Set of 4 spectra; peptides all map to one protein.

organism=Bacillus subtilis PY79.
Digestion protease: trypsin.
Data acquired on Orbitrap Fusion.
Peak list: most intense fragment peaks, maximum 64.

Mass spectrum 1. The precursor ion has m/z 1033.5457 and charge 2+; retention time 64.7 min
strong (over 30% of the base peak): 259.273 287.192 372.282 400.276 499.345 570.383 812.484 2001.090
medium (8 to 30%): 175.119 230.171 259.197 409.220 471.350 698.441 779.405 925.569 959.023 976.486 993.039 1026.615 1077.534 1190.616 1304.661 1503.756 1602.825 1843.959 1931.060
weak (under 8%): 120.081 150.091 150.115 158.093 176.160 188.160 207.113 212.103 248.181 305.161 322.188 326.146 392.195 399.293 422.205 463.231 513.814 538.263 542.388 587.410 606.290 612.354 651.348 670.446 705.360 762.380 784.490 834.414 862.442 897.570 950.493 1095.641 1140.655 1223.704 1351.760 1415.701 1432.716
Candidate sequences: {"[TMT6plex]-GIVAQNLTNM[Oxidation]QIESFR": "secure, 99%"}
Ion assignments: b2 at 400.28, a2 at 372.28, b3 at 499.35, b1 at 287.19, b6 at 812.48, b4 at 570.38, b5 at 698.44, whole tag at 230.17, y13-CH4SO at 1503.76, b7 at 925.57, y3 at 409.22, y9-CH4SO at 1077.53, y1 at 175.12, y11-CH4SO at 1304.66, b8 at 1026.62, a3 at 471.35, y14-CH4SO at 1602.83, y10-CH4SO at 1190.62, y6 at 779.41, y8-CH4SO at 976.49, a1 at 259.20, b9 at 1140.66, y12-CH4SO at 1432.72, a5 at 670.45, a6 at 784.49, y2 at 322.19, y7-CH4SO at 862.44, y6-NH3 at 762.38, a7 at 897.57, y4 at 538.26, a4 at 542.39, y5 at 651.35, y2-NH3 at 305.16, y3-NH3 at 392.20, y1-NH3 at 158.09, b10-CH4SO at 1223.70, imm. F at 120.08, b11-CH4SO at 1351.76

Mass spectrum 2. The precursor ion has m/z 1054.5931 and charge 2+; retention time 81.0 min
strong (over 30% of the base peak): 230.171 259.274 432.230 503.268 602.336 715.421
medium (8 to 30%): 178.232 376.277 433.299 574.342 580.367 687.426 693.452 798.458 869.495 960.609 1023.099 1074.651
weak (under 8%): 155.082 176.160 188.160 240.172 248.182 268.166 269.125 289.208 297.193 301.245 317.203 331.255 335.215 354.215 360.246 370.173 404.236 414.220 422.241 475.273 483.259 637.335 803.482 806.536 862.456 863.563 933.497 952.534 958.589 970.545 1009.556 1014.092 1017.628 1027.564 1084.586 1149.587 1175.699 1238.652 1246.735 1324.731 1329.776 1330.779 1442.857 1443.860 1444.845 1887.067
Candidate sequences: {"[TMT6plex]-SDAVIM[Oxidation]ATGGPGIIFGK[TMT6plex]": "secure, 99%"}
Ion assignments: b4 at 602.34, b2 at 432.23, b3 at 503.27, whole tag at 230.17, b5 at 715.42, y3 at 580.37, a4 at 574.34, y4 at 693.45, y2 at 433.30, b6-CH4SO at 798.46, a5 at 687.43, y7 at 960.61, y1 at 376.28, y9 at 1074.65, b7-CH4SO at 869.50, y8 at 1017.63, y10 at 1175.70, a3 at 475.27, y12-CH4SO isotope at 1330.78, b10-CH4SO at 1084.59, y11 at 1246.74, b6 at 862.46, y12-CH4SO at 1329.78, b1 at 317.20, b8-CH4SO at 970.55, a1 at 289.21, y13-CH4SO isotope at 1443.86, y5 at 806.54, b9-CH4SO at 1027.56, b7 at 933.50, internal-PGI at 268.17, a2 at 404.24, y13-CH4SO at 1442.86, internal-GP at 155.08, internal-GGPG at 269.13, b2-H2O at 414.22, y6 at 863.56

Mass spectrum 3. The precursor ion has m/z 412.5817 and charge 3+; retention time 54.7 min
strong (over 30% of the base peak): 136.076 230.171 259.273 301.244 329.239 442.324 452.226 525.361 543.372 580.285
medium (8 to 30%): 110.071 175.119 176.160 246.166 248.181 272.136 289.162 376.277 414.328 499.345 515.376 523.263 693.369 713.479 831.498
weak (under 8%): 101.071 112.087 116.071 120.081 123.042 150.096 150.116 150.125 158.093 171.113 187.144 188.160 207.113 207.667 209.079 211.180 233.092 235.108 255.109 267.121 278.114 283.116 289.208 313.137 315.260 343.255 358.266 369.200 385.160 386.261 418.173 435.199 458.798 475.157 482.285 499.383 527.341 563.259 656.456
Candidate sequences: {"[TMT6plex]-VITLGAYNR": "secure, 99%"}
Ion assignments: b1 at 329.24, y5 at 580.29, b2 at 442.32, b3 at 543.37, whole tag at 230.17, b3-H2O at 525.36, imm. Y at 136.08, y3 at 452.23, a1 at 301.24, y1 at 175.12, y2-NH3 at 272.14, y2 at 289.16, y6 at 693.37, y4 at 523.26, a3 at 515.38, a2 at 414.33, b5 at 713.48, y1-NH3 at 158.09, y3-NH3 at 435.20, y5-NH3 at 563.26, internal-AY-CO at 207.11, internal-YN at 278.11, b4 at 656.46, internal-AY at 235.11, imm. R-NH3 at 112.09, internal-LG at 171.11

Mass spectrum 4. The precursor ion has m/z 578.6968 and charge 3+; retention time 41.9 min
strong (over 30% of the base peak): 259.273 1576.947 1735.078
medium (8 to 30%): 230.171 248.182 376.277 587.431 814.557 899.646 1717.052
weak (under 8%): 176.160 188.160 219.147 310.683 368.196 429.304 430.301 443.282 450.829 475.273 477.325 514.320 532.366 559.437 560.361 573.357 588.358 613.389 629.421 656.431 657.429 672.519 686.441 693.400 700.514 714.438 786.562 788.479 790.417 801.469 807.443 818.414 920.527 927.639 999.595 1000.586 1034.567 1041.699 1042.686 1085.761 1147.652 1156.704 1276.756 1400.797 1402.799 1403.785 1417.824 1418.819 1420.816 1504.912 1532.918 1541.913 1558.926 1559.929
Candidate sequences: {"[TMT6plex]-K[TMT6plex]ININDTTK[TMT6plex]": "secure, 99%"}
Ion assignments: b3 at 814.56, whole tag at 230.17, y1 at 376.28, b1 at 587.43, a4 at 899.65, a1 at 559.44, y2 at 477.33, a2 at 672.52, y5 at 807.44, a3 at 786.56, b2 at 700.51, y4 at 693.40, y3-H2O at 560.36, y8 at 1147.65, y7 at 1034.57, y6 at 920.53, b6 at 1156.70, b4 at 927.64, y5-NH3 at 790.42

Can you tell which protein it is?
Succinate dehydrogenase flavoprotein subunit (sdhA, P08065).

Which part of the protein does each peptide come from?
GIVAQNLTNMQIESFR (173-188), SDAVIMATGGPGIIFGK (189-205), KININDTTK (488-496), VITLGAYNR (517-525).

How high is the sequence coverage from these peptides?
covered=51; length=586 residues; coverage=9%